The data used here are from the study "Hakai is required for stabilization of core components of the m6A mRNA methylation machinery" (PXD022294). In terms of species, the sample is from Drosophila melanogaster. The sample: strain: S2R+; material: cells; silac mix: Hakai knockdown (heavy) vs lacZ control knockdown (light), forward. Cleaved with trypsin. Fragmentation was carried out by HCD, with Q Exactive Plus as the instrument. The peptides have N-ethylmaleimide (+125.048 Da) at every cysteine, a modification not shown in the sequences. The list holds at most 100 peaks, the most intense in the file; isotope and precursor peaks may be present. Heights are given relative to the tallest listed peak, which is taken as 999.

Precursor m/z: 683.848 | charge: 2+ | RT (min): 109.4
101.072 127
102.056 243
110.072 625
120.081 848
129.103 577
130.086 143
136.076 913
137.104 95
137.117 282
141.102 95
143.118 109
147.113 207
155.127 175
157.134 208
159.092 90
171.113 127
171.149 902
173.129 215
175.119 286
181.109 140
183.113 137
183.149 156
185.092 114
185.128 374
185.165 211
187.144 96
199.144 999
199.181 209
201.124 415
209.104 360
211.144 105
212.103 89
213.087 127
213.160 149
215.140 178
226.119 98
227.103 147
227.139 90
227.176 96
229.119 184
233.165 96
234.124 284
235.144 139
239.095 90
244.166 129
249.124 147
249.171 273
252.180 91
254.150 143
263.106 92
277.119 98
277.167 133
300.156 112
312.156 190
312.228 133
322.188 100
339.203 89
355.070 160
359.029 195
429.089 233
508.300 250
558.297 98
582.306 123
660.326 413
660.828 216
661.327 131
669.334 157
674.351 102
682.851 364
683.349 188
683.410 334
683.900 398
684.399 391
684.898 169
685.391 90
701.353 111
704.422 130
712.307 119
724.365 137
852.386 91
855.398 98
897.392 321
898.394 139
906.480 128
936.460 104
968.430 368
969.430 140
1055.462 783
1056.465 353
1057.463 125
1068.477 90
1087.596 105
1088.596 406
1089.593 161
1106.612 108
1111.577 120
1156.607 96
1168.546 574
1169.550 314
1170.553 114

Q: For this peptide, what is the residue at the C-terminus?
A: It is arginine (R).

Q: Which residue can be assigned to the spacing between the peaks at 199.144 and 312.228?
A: The gap amounts to 113.084; the matching residue is leucine or isoleucine (L/I) at residue mass 113.084.

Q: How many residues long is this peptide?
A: 11 residues long.

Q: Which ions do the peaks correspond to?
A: 175.119 -> y(1) +R, 322.188 -> y(2) +F, 582.306 -> y(4) +PY, 669.334 -> y(5) +S, 897.392 -> y(6) +C, 968.430 -> y(7) +A, 1055.462 -> y(8) +S, 1168.546 -> y(9) +L, 199.144 -> b(2) +VV, 312.228 -> b(3) +L, 171.149 -> a(2), 120.081 -> imm. F, 136.076 -> imm. Y, 898.394 -> y(6) 13C, 969.430 -> y(7) 13C, 1056.465 -> y(8) 13C, 1057.463 -> y(8) 13C2, 1169.550 -> y(9) 13C, 1170.553 -> y(9) 13C2

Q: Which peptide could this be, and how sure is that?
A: VVLSACSPYFR, probability 0.99